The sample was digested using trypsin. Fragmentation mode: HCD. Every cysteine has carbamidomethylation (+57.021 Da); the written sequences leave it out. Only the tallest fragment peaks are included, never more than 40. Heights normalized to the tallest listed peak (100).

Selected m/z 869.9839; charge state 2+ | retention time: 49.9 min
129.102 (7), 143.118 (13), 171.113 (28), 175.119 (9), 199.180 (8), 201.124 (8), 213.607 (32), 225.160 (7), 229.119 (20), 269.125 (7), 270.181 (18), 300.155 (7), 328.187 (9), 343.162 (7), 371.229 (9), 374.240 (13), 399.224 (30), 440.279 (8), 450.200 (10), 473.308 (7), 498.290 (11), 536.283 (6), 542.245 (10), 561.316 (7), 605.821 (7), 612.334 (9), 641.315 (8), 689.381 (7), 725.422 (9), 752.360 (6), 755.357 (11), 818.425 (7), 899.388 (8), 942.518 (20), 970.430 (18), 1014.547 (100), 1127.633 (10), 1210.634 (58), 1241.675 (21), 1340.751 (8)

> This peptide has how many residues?
16 amino acid residues.

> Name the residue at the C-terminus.
That is lysine (K).

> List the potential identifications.
AVVEVNIPVESEVNLK (very high, 99%)

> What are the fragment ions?
1014.547 -> y9, 399.224 -> b4, 171.113 -> b2, 1241.675 -> y11, 229.119 -> VE internal, 270.181 -> b3, 143.118 -> a2, 374.240 -> y3, 498.290 -> b5, 542.245 -> PVESE internal, 1127.633 -> y10, 725.422 -> b7, 328.187 -> VVE internal, 612.334 -> b6, 371.229 -> a4, 201.124 -> VE-CO internal, 641.315 -> PVESEV internal, 1340.751 -> y12, 689.381 -> y6, 473.308 -> y4, 343.162 -> EVN internal, 129.102 -> y1-H2O, 818.425 -> y7
Probable second peptide in the scan: HGLEVSEM[+15.9949]AVSELPGNPNAVWTVR, 3+, precursor 870.10. Ions: 175.119 -> y1, 536.283 -> b5, 561.316 -> y4, 752.360 -> b7, 899.388 -> b8, 942.518 -> y8, 970.430 -> b9, 1210.634 -> y11